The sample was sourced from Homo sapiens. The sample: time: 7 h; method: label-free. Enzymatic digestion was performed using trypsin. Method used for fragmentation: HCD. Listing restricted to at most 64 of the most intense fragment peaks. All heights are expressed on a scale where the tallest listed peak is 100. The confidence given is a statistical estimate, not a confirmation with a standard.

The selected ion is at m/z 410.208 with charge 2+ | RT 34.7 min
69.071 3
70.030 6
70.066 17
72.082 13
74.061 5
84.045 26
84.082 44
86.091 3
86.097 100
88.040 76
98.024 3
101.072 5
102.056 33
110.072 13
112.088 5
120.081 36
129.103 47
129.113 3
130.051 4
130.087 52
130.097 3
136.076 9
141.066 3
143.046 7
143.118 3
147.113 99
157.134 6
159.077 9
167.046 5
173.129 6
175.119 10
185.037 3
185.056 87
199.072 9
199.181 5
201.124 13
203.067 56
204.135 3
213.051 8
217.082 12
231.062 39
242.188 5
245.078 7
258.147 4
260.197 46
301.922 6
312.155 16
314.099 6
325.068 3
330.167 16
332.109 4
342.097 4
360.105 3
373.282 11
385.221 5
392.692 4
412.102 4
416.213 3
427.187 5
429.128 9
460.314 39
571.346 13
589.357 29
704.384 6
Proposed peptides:
#1 DDESLIK (confidence 99%)
Modifications: none
Molecular formula: C34H58N8O15
Bonds covered: 6 of 6
Protein match: Rho GDP-dissociation inhibitor 2 (ARHGDIB, P52566)
Taxon: Homo sapiens
Measured neutral mass: 818.401 Da
Residues the ladder does not order: none
Fragment annotation: 86.097 (L/I immonium), 147.113 (y1), 88.040 (a1), 203.067 (a2), 130.087 (y1-NH3), 129.103 (y1-H2O), 260.197 (y2), 84.082 (K-NH3 immonium), 231.062 (b2), 460.314 (y4), 102.056 (E immonium), 589.357 (y5), 84.045 (E-H2O immonium), 312.155 (int(ESL-H2O)), 330.167 (int(ESL)), 201.124 (int(SL)), 571.346 (y5-H2O), 217.082 (int(ES)), 373.282 (y3), 429.128 (b4-H2O), 199.072 (int(ES-H2O)), 213.051 (b2-H2O), 245.078 (int(DE)), 704.384 (y6), 173.129 (int(SL-CO)), 242.188 (y2-H2O), 342.097 (b3-H2O), 332.109 (a3), 360.105 (b3)